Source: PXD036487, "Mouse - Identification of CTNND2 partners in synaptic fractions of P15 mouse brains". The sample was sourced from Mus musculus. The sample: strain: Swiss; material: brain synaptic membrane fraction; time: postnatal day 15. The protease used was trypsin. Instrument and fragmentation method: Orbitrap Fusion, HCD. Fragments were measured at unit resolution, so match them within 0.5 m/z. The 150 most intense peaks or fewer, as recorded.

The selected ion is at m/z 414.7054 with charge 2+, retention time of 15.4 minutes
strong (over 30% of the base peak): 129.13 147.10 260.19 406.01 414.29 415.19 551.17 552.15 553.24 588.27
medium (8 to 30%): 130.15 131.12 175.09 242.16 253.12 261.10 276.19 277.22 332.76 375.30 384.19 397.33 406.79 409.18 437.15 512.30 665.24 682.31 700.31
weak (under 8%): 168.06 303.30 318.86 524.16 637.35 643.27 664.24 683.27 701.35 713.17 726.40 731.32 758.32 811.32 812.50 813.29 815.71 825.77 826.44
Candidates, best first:
1. QGMHDLK, 99%
Modifications: none
Molecular formula: C34H57N11O11S
Theoretical neutral mass: 827.3960 Da
Matched intensity: 59%
Backbone bonds with an ion: 6 of 6
Protein: Phosphatidylinositol 3-kinase catalytic subunit type 3 (Pik3c3, Q6PF93)
Location: 138-144
Protein's organism: Mus musculus
Order taken from the database: none
Fragment ions:
* 129.13 = y_1-H2O
* 147.10 = y_1
* 168.06 = b_2-H2O
* 242.16 = y_2-H2O
* 260.19 = y_2
* 375.30 = y_3
* 406.01 = precursor-H2O++
* 437.15 = b_4-NH3
* 512.30 = y_4
* 551.17 = b_5-H2O
* 552.15 = b_5-NH3
* 553.24 = b_5-NH3 iso1
* 643.27 = y_5
* 664.24 = b_6-H2O
* 665.24 = b_6-NH3
* 682.31 = b_6
* 700.31 = y_6
* 701.35 = y_6 iso1